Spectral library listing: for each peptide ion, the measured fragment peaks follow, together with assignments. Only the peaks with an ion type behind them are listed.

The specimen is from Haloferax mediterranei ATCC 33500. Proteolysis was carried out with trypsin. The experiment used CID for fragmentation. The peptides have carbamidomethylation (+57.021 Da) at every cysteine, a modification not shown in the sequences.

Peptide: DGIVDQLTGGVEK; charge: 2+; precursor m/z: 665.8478
	72.080 | 30 <immonium V>
	86.095 | 100 <immonium L/I>
	147.111 | 21 <y1>
	258.148 | 15 <a3>
	276.154 | 7 <y2>
	286.140 | 71 <b3>
	343.162 | 7 <int. VDQ>
	357.207 | 7 <y3-H2O>
	375.223 | 5 <y3>
	385.209 | 15 <b4>
	432.242 | 17 <y4>
	489.263 | 7 <y5>
	514.760 | 5 <y10-NH3++>
	590.311 | 29 <y6>
	611.267 | 7 <b6-NH3>
	656.834 | 8 <p-H2O++>
	703.401 | 15 <y7>
	946.484 | 32 <y9>
	1045.550 | 41 <y10>
Match probability: 99%